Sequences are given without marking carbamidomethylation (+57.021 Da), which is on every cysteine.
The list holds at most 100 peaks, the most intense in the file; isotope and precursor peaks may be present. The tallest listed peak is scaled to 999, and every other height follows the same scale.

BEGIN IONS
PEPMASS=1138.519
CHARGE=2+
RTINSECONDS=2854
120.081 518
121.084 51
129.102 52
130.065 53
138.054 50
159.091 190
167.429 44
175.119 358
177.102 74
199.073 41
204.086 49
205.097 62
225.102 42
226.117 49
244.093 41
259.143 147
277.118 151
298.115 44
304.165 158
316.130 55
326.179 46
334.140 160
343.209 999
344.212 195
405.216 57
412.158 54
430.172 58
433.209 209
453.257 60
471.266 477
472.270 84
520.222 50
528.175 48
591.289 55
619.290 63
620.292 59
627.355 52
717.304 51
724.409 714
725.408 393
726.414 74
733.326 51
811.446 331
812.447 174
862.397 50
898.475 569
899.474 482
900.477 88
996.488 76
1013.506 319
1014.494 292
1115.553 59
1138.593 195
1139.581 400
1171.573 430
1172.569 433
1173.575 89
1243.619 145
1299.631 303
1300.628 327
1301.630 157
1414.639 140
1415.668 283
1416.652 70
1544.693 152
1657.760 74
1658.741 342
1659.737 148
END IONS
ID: VGFEWNEDGAGTN(+0.98)SSPGVQPAR (prob. 99%)
Modifications: deamidation on N13
Chemical formula: C97H142N28O36
Theoretical neutral mass: 2275.0142 Da
Share of listed intensity explained: 77%
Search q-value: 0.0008
Protein: Pigment epithelium-derived factor (SERPINF1, Q95121)
Position in protein: 358-379
Measured neutral mass: 2275.023 Da
Order taken from the database: V1-F3, G9-A10, G11-T12, G17-V18, P20-A21
What each peak is: immonium F = 120.081 | immonium F isotope = 121.084 | a2 = 129.102 | immonium W = 159.091 | y1 = 175.119 | internal GF-CO = 177.102 | internal GF = 205.097 | internal QP = 226.117 | internal NE = 244.093 | internal FE = 277.118 | b3 = 304.165 | internal EW = 316.130 | y3-NH3 = 326.179 | internal GFE = 334.140 | y3 = 343.209 | y3 isotope = 344.212 | a4 = 405.216 | internal EWN = 430.172 | b4 = 433.209 | y4-H2O = 453.257 | y4 = 471.266 | y4 isotope = 472.270 | internal GFEW = 520.222 | a5 = 591.289 | b5 = 619.290 | y6 = 627.355 | y7 = 724.409 | y7 isotope = 725.408 | y7 2nd isotope = 726.414 | b6 = 733.326 | y8 = 811.446 | y8 isotope = 812.447 | y9 = 898.475 | y9 isotope = 899.474 | y9 2nd isotope = 900.477 | y10-NH3 = 996.488 | y10 = 1013.506 | y12 = 1171.573 | y12 isotope = 1172.569 | y12 2nd isotope = 1173.575 | y14 = 1299.631 | y14 isotope = 1300.628 | y14 2nd isotope = 1301.630 | y15 = 1414.639 | y17 = 1657.760

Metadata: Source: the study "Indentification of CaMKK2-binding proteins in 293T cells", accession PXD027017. This sample is of Homo sapiens origin. Sample details: strain: HEK293T; material: cells; genotype: Flag empty vector; treatment: pull-down control (Flag empty vector); extract: anti-Flag immunoprecipitate. enzyme=trypsin. Which instrument and fragmentation? Q Exactive and HCD.